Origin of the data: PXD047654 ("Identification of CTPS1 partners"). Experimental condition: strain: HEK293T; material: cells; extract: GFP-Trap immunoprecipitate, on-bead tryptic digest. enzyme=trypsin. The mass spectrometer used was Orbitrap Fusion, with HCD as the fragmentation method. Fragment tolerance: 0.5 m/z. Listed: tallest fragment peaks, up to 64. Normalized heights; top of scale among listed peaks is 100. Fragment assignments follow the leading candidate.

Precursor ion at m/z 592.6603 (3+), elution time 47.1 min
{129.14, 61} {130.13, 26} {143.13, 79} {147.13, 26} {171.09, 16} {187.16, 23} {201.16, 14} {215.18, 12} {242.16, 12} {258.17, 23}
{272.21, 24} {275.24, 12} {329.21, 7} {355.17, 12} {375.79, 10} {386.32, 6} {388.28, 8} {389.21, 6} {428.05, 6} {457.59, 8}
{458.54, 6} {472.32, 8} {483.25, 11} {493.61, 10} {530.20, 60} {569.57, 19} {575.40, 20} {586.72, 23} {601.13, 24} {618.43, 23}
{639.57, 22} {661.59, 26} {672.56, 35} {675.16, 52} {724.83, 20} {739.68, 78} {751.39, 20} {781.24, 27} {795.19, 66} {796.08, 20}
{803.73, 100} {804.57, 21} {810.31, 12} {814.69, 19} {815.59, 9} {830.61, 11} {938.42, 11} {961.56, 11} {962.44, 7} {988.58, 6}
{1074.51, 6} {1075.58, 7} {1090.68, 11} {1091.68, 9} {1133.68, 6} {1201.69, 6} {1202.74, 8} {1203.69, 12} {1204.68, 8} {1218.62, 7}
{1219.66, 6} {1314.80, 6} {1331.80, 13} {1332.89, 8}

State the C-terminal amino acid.
K (lysine).

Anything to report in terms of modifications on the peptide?
No reportable modification.

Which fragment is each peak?
147.13: y1 +K; 275.24: y2 +Q; 388.28: y3 +I; 618.43: y5 +TE; 830.61: y7 +LV; 575.40: y9²⁺ +YR; 639.57: y10²⁺ +Q; 675.16: y11²⁺ +A; 739.68: y12²⁺ +E; 803.73: y13²⁺ +Q; 171.09: b2 +GL; 428.05: b4 +QE; 530.20: b9²⁺; 751.39: b13²⁺; 129.14: y1-H2O; 258.17: y2-NH3; 143.13: a2; 493.61: y12³⁺ or y8²⁺; 586.72: p-H2O³⁺

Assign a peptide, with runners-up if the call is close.
GLQEAQYRLVTEIQK
Confidence: 0.99
Not ruled out: none

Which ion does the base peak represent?
The m/z 803.73 peak is y13²⁺, meaning the last 13 residues (QEAQYRLVTEIQK), charge 2+.

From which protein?
Probable ATP-dependent RNA helicase DDX10 (DDX10, Q13206), residues 83 to 97.

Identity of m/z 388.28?
What appears at m/z 388.28 is y3, namely the last 3 residues (IQK), charge 1+.

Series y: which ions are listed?
y1, y2, y3, y5, y7, y9, y10, y11, y12 and y13.